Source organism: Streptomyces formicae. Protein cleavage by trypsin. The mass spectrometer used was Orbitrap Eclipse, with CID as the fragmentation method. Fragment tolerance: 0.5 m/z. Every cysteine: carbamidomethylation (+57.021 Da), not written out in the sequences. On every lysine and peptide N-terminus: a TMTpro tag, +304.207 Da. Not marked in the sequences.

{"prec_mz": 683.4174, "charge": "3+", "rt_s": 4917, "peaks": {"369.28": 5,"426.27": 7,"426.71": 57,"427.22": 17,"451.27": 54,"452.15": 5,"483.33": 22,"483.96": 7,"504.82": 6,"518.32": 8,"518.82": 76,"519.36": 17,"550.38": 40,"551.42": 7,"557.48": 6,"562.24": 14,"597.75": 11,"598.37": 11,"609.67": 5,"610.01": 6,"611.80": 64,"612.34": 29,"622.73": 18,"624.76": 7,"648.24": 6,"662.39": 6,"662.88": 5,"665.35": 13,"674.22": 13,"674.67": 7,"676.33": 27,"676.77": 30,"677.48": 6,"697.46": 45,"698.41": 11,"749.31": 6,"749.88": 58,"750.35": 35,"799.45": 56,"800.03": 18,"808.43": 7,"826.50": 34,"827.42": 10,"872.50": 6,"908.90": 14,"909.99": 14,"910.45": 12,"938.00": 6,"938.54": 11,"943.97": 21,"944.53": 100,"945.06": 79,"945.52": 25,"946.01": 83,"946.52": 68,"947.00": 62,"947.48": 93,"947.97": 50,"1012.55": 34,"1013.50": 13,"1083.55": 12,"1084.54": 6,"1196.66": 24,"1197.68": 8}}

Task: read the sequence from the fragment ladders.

The precursor m/z of 683.4174 at charge 3+ translates to a neutral mass of 2047.230 Da.

The y series is read from the C-terminus and starts from water plus a proton (19.018):
y1 451.27: +432.25 = K(+304.21)
y2 550.38: +99.11 = V
y3 697.46: +147.08 = F
y4 826.50: +129.04 = E
y5 1012.55: +186.05 = W
y6 1083.55: +71.00 = A
y7 1196.66: +113.11 = L/I
Difference between MH+ and the last y ion: 851.58 = perhaps D + K(+304.21), after taking off the terminal +304.21 (order unknown)

From these steps alone: <851.58>LAWEFVK. L = Leu or Ile.

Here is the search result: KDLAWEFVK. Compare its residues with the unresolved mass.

- (tmtpro)-K(tmtpro)D: calculated 851.536, observed 851.58
Whole peptide: calculated 2047.229 Da, measured 2047.230.

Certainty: 99%
Fragment ions:
369.28 b1++
426.71 b2++
451.27 y1
452.15 y1 isotope
483.33 b3++
518.82 b4++
550.38 y2
551.42 y2 isotope
611.80 b5++
676.33 b6++
697.46 y3
698.41 y3 isotope
749.88 b7++
799.45 b8++
808.43 y4-H2O
826.50 y4
827.42 y4 isotope
1012.55 y5
1013.50 y5 isotope
1083.55 y6
1084.54 y6 isotope
1196.66 y7
1197.68 y7 isotope